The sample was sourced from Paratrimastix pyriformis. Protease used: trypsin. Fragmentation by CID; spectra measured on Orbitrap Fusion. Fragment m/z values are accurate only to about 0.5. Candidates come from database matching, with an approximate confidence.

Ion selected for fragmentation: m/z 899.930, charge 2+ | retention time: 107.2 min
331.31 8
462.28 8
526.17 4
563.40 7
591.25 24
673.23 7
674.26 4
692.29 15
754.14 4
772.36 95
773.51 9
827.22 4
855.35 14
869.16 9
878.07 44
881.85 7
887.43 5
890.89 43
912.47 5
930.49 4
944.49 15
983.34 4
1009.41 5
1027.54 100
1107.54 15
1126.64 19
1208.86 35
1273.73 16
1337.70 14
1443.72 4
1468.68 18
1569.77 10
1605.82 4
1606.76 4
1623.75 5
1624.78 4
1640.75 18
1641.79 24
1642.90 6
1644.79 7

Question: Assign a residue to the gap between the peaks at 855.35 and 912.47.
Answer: Difference 57.12, in line with glycine (G) (residue mass 57.02).

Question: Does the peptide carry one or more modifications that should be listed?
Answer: Yes. Reportable: a TMT 6/10/11-plex tag on the N-terminus.

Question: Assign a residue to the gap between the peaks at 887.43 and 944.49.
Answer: Difference 57.06, in line with glycine (G) (residue mass 57.02).

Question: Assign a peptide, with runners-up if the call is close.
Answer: [TMT6plex]-TMETYGDVFSTYR, 0.99

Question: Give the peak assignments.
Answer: 526.17 y4, 673.23 y5, 772.36 y6, 887.43 y7, 944.49 y8, 1107.54 y9, 1208.86 y10, 1337.70 y11, 1468.68 y12, 331.31 b1, 462.28 b2, 591.25 b3, 692.29 b4, 855.35 b5, 912.47 b6, 1027.54 b7, 1126.64 b8, 1273.73 b9, 1009.41 b7-H2O, 1443.72 b11-H2O, 563.40 a3, 890.89 precursor-H2O++, 773.51 y6 isotope

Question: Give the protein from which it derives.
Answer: Uncharacterized protein (PAPYR_9204, A0ABQ8UDQ1), residues 196 to 208.

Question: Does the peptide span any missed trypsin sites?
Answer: Zero.